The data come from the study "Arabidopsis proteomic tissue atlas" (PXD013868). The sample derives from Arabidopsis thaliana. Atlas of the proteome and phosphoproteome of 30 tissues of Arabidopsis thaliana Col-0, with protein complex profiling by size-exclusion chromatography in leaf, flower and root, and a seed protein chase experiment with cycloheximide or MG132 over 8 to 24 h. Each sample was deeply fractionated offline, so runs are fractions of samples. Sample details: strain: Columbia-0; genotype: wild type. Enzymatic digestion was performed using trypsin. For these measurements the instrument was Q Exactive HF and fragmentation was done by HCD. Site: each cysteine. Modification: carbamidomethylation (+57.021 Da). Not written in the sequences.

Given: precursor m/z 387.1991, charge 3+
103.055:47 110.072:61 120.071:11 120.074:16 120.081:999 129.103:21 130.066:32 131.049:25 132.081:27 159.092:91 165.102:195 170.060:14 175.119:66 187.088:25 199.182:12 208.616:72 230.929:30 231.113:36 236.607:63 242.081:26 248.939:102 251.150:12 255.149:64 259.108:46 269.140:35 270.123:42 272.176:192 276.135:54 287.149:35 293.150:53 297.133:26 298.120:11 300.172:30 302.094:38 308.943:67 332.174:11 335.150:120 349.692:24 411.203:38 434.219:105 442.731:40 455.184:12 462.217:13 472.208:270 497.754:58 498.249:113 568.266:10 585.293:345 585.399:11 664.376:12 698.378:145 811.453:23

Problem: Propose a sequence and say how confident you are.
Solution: FQWILHCR
P(correct): 99%
Next best: none found

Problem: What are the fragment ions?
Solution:
- imm H, 110.07
- imm F, 120.08
- imm W, 159.09
- y(1), 175.12
- y(3)++, 236.61
- int. LH, 251.15
- b(2)-NH3, 259.11
- int. WI-CO, 272.18
- b(2), 276.14
- y(4)++, 293.15
- int. WI, 300.17
- y(2), 335.15
- y(5)++, 349.69
- a(3), 434.22
- y(6)++, 442.73
- y(3)-NH3, 455.18
- b(3), 462.22
- y(3), 472.21
- y(7)-NH3++, 498.25
- y(4)-NH3, 568.27
- y(4), 585.29
- y(5), 698.38

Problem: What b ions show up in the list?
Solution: b2 and b3.

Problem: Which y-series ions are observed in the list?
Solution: y1, y2, y3, y4, y5 and y6.

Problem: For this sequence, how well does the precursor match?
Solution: Using the theoretical m/z of 387.1992, one obtains an error of -0.2 ppm.